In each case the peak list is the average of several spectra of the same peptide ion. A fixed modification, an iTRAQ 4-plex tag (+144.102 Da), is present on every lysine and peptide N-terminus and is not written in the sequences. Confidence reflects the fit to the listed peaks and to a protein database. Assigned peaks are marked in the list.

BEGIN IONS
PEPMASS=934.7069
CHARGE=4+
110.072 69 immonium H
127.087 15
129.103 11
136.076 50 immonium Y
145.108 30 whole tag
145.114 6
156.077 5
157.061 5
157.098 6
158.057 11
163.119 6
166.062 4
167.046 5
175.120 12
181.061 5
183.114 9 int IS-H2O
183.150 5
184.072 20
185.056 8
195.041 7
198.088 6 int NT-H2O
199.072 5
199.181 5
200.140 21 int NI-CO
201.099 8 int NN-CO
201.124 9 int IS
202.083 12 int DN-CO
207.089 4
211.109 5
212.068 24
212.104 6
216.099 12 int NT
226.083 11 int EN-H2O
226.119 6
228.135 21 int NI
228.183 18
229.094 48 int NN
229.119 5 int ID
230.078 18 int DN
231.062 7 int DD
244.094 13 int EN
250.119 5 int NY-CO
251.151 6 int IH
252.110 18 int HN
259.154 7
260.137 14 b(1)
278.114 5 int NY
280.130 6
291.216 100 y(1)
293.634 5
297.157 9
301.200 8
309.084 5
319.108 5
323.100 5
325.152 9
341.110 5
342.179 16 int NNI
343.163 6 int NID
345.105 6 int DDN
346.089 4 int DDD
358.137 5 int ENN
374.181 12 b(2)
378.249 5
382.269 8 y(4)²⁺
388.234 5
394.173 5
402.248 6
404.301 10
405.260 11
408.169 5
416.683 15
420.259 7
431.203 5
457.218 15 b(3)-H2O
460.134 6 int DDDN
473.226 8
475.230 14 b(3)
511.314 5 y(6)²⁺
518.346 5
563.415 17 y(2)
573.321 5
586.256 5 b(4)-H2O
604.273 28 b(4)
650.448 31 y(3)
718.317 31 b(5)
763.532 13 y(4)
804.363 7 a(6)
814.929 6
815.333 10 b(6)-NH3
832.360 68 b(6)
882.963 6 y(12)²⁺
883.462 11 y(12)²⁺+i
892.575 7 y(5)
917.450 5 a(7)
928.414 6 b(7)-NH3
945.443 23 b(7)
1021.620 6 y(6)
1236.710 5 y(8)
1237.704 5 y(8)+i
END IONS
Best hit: DNTENNIINNIDDDNIHNNYTNEEISKK
Confidence in the match: 99%
Modifications: only the fixed ones
Monoisotopic mass: 3734.7985 Da
Intensity explained: 71%
Backbone bonds with an ion: 15 of 27
Stretches of unproven order: I8-I16, H17-Y20, T21-N22

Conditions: In terms of species, the sample is from Plasmodium falciparum. The spectra were recorded with HCD fragmentation.